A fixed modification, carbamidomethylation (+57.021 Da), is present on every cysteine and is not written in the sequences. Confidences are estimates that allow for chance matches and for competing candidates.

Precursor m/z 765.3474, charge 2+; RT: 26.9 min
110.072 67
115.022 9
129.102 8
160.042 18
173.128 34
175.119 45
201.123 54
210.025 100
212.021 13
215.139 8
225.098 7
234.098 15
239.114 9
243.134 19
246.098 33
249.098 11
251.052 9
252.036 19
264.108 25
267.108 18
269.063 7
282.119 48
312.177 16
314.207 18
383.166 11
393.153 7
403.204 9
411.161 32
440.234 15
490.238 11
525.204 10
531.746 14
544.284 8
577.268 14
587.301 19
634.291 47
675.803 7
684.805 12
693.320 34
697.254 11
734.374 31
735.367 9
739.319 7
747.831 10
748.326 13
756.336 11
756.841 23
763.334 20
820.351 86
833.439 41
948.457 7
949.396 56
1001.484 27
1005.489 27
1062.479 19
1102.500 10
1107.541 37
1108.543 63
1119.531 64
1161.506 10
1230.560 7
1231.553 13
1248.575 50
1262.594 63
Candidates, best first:
#1 GSHENGDVFFQHR	near certain, 99%
Modifications: none
Mass error: -0.3 ppm
Bonds covered: 11 of 12
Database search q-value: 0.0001
Neutral mass: 1528.680 Da
Identified fragments:
| m/z | ion |
|---|---|
| 110.072 | immonium H |
| 1119.531 | y9 |
| 1248.575 | y10 |
| 282.119 | b3 |
| 175.119 | y1 |
| 833.439 | y6 |
| 693.320 | y11(2+) |
| 411.161 | b4 |
| 734.374 | y5 |
| 1005.489 | y8 |
| 264.108 | b3-H2O |
| 756.841 | parent-NH3(2+) |
| 587.301 | y4 |
| 312.177 | y2 |
| 440.234 | y3 |
| 1231.553 | y10-NH3 |
| 684.805 | y11-NH3(2+) |
| 383.166 | a4 |
| 756.336 | parent-H2O(2+) |
| 697.254 | b7 |
| 525.204 | b5 |
| 1102.500 | y9-NH3 |
| 948.457 | y7 |
| 393.153 | b4-H2O |
| 1230.560 | y10-H2O |

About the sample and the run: Sample details: organism: human gut metagenome; material: feces; clinical group: healthy; extract: protein fraction from sequential DNA/RNA/protein extraction, in-gel tryptic digest. The protease here was trypsin. The mass spectrometer used for acquisition was Q Exactive HF.